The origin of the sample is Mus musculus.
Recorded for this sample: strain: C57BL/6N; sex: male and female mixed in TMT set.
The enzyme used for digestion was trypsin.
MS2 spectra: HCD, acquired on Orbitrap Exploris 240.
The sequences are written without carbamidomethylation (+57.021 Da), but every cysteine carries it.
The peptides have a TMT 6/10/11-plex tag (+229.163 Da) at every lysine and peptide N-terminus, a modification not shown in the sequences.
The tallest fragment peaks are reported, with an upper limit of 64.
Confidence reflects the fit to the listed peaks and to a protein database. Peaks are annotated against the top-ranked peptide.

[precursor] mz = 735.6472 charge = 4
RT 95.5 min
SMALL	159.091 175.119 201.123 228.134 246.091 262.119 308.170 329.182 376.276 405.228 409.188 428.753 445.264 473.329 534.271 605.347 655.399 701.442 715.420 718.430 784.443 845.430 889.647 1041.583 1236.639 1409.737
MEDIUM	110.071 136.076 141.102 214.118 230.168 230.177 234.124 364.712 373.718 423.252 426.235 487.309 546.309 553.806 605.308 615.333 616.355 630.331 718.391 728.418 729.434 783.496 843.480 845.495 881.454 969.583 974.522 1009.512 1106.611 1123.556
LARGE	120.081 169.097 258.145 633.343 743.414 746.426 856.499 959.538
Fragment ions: 258.15: y3 +PAA | 329.18: y4 +A | 426.24: y5 +P | 783.50: y6 +K | 1041.58: y8 +EE | 445.26: b3 +SAG | 546.31: b4 +T | 633.34: b5 +S | 746.43: b6 +L | 845.50: b7 +V | 959.54: b8 +N | 1106.61: b9 +F | 615.33: b5-H2O | 728.42: b6-H2O | 1236.64: b10-NH3 | 1409.74: b12-H2O | 605.35: a5 | 718.43: a6 | 141.10: int(PA-CO) | 169.10: int(PA) | 201.12: int(SL) | 214.12: int(VN) | 228.13: int(NL) | 234.12: int(NF-CO) | 246.09: int(MN) | 262.12: int(NF) | 409.19: int(NFF) | 487.31: int(EK) | 616.36: int(EEK) | 655.40: int(EKPA) | 729.43: int(LEEK) | 120.08: Imm-F | 230.17: cleaved tag
Candidate: SAGTSLVNFFSSLMNLEEKPAPAA 0.99
PTMs: only the fixed ones
Molecular formula: C126[13C]8H213N29[15N]2O40S
Error: +2.8 ppm
Bond coverage: 12 of 23
Observed mass: 2938.560 Da
Residues the ladder does not order: S1-G3, F10-L16, P22-A24